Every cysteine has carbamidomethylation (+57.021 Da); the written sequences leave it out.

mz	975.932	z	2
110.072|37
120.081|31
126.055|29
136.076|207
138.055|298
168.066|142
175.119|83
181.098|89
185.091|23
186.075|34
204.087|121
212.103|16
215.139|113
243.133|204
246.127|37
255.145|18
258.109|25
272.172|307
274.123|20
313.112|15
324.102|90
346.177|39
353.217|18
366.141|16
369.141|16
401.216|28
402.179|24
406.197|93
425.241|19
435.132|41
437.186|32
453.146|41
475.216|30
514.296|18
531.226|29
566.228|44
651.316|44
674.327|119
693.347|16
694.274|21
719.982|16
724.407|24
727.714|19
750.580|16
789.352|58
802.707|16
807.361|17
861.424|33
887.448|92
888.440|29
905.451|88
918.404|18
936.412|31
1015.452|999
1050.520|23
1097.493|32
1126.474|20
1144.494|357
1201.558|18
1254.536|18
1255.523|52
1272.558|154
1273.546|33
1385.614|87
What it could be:
1) LEYCLQEPEDCIEPR | 99%
Mods: only the fixed ones; Monoisotopic mass: 1949.8499 Da; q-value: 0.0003; Source protein: MSP domain-containing protein (Tb11.01.4810, Q382L3); Protein positions: 93-107; Order taken from the database: L1-E2
Explained peaks: 175.119 (y1); 272.172 (y2); 401.216 (y3); 514.296 (y4); 674.327 (y5); 789.352 (y6); 918.404 (y7); 1015.452 (y8); 1144.494 (y9); 1272.558 (y10); 1385.614 (y11); 243.133 (b2); 406.197 (b3); 566.228 (b4); 807.361 (b6); 936.412 (b7); 255.145 (y2-NH3); 1126.474 (y9-H2O); 1254.536 (y10-H2O); 1255.523 (y10-NH3); 215.139 (a2); 246.127 (internal CL-CO); 258.109 (internal QE); 274.123 (internal CL); 324.102 (internal YC); 402.179 (internal CLQ); 435.132 (internal EYC-H2O); 437.186 (internal YCL); 453.146 (internal EYC); 531.226 (internal CLQE); 136.076 (Imm-Y)

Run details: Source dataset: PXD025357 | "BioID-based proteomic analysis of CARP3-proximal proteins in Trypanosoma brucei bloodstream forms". Derived from Trypanosoma brucei. The sample: material: cells; time: bloodstream form. Peptides were generated by digestion with trypsin. Acquired on Q Exactive. Peaks come from MaxQuant's processed lists, in which most multiply charged fragments are given as 1+.